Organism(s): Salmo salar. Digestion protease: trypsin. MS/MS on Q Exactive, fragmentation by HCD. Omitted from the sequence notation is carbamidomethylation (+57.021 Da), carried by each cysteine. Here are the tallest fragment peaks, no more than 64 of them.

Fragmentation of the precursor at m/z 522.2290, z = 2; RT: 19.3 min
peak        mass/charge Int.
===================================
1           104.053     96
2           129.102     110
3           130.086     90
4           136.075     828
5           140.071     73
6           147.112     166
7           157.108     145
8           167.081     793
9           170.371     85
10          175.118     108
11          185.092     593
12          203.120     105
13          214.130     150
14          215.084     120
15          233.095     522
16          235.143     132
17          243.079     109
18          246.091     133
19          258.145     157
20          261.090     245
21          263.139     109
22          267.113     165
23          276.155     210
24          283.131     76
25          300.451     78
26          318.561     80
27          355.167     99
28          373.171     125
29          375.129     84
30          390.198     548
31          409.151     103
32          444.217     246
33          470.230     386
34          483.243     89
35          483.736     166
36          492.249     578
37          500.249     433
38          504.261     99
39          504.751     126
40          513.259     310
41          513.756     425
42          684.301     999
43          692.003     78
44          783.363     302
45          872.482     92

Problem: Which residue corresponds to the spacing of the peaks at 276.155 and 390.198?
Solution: Spacing 114.043 -> asparagine (N), residue mass 114.043.

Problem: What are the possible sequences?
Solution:
  EMVYMNEK, very high

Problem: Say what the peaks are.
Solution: 147.112 is y1, 276.155 is y2, 390.198 is y3, 684.301 is y5, 783.363 is y6, 261.090 is b2, 129.102 is y1-H2O, 130.086 is y1-NH3, 258.145 is y2-H2O, 373.171 is y3-NH3, 243.079 is b2-H2O, 233.095 is a2, 235.143 is int VY-CO, 246.091 is int MN, 263.139 is int VY, 375.129 is int MNE, 409.151 is int YMN, 104.053 is M immonium, 136.075 is Y immonium

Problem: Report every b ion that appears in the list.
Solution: b2.

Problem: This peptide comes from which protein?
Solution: C3/C5 convertase (LOC106602980, A0A1S3RH23), residues 401 to 408.

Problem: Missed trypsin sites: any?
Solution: None were missed.

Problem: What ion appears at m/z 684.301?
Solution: Assignment for m/z 684.301: y5, i.e. the last 5 residues (YMNEK), charge 1+.